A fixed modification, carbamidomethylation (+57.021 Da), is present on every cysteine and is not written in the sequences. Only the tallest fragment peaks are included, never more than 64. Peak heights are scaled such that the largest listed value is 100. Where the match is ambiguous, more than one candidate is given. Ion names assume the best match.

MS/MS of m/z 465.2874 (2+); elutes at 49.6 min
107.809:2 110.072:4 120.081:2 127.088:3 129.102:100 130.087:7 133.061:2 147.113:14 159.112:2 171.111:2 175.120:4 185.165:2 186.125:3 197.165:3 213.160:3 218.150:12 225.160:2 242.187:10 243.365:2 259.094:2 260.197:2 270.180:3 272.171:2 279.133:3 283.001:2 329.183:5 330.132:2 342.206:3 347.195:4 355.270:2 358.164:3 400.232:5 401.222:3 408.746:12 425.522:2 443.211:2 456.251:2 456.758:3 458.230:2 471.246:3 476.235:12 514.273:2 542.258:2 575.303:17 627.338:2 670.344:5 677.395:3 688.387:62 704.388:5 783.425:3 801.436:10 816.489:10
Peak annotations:
129.10 y1-H2O
130.09 y1-NH3
147.11 y1
185.17 int LV-CO
213.16 int LV
218.15 y2
225.16 b2-NH3
242.19 b2
259.09 int EE
329.18 y3-H2O
330.13 int EEA
347.20 y3
355.27 b3
358.16 int VEE
400.23 y7-NH3++
408.75 y7++
471.25 int LVEE
476.24 y4
575.30 y5
688.39 y6
816.49 y7
Plausible peptides:
1) LKLVEEAK - 0.99
Modifications: none
Formula: C42H76N10O13
Monoisotopic mass: 928.5593 Da
Explained intensity: 77%
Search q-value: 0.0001

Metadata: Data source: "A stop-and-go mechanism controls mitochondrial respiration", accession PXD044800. Species of origin: Saccharomyces cerevisiae. The study asks how assembly of respiratory complex IV and ATP synthase (complex V) is coordinated in yeast mitochondria, identifying the protein Mra1 as a brake on complex IV assembly. Mitochondria from wild-type and knockout yeast were analysed by complexome profiling (blue-native gel slices) and by differential label-free proteomics of triplicate mitochondrial preparations. Peptides were produced with trypsin as the protease. Instrument for these spectra: Orbitrap Exploris 480.